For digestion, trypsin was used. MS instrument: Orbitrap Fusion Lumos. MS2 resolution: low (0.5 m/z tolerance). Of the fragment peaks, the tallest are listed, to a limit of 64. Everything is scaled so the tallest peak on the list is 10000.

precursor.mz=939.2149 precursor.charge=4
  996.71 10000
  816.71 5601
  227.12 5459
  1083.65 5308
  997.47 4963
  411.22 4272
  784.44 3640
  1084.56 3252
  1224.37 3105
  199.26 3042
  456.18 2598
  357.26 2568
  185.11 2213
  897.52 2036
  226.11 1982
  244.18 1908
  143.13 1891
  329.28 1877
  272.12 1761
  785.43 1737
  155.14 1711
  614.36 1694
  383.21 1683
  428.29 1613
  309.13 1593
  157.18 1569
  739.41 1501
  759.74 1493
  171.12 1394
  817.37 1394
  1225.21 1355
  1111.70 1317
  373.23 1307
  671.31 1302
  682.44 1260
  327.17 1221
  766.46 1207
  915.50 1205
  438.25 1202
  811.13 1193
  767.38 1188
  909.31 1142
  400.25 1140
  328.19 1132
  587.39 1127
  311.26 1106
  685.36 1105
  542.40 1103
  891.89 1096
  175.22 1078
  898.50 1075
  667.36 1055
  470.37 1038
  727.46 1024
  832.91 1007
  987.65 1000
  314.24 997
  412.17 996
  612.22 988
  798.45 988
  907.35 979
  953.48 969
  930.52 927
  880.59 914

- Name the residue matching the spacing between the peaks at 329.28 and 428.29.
  Spacing 99.01 -> valine (V), residue mass 99.07.

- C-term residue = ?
  Residue: arginine (R).

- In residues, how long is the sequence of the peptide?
  35 residues in total.

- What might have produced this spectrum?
  AVTGVDQLIPSPEPGATEPTEFHC[Carbamidomethyl]HPANTINALNR
Match probability: 99%

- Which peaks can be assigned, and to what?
  175.22 y1
587.39 y5
915.50 y8
1083.65 y10
542.40 y10^2+
832.91 y14^2+
996.71 y17^2+
1111.70 y19^2+
1224.37 y22^2+
816.71 y22^3+
953.48 y26^3+
171.12 b2
329.28 b4
428.29 b5
671.31 b7
784.44 b8
817.37 b17^2+
930.52 b19^2+
157.18 y1-H2O
682.44 y6-H2O
987.65 y17-H2O^2+
311.26 b4-H2O
766.46 b8-H2O
143.13 a2
244.18 a3
400.25 a5
272.12 b3 or y2-NH3
897.52 b9 or y8-H2O
785.43 b8 M+1
1084.56 y10 M+1